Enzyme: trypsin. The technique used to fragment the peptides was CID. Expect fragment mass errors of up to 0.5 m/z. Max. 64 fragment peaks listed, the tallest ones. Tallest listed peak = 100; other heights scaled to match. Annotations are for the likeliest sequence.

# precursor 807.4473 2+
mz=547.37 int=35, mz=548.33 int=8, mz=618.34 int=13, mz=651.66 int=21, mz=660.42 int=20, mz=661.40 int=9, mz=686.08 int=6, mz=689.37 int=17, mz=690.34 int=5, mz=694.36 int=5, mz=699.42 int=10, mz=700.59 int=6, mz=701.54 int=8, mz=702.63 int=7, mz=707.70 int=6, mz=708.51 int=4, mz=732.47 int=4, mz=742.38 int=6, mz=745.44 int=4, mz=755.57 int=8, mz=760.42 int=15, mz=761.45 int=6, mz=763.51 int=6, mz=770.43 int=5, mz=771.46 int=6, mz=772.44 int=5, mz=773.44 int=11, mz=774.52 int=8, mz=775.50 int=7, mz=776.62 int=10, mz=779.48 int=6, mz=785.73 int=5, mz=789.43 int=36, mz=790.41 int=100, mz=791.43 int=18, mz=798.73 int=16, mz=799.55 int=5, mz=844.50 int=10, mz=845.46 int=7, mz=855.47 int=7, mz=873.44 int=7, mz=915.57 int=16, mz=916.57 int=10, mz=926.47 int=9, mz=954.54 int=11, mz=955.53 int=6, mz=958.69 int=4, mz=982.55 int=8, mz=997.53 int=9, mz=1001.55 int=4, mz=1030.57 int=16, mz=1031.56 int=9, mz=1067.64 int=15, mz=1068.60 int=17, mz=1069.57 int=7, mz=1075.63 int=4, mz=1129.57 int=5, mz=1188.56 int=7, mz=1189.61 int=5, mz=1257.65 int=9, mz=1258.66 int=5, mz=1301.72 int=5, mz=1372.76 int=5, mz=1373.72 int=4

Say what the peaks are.
y5 (547.37) | y6 (660.42) | y7 (773.44) | y8 (844.50) | y9 (915.57) | y10 (1030.57) | y12 (1257.65) | y13 (1372.76) | b6 (699.42) | b7 (770.43) | b9 (954.54) | b10 (1067.64) | parent-H2O²⁺ (798.73) | y5 isotope (548.33) | y6 isotope (661.40) | y8 isotope (845.46) | y9 isotope (916.57) | b9 isotope (955.53) | y10 isotope (1031.56) | y12 isotope (1258.66) | y13 isotope (1373.72)

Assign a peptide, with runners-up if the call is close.
KLDNLDAAILPSSTR (secure)

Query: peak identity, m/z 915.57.
The signal at m/z 915.57 corresponds to y9, namely the last 9 residues (AAILPSSTR), charge 1+.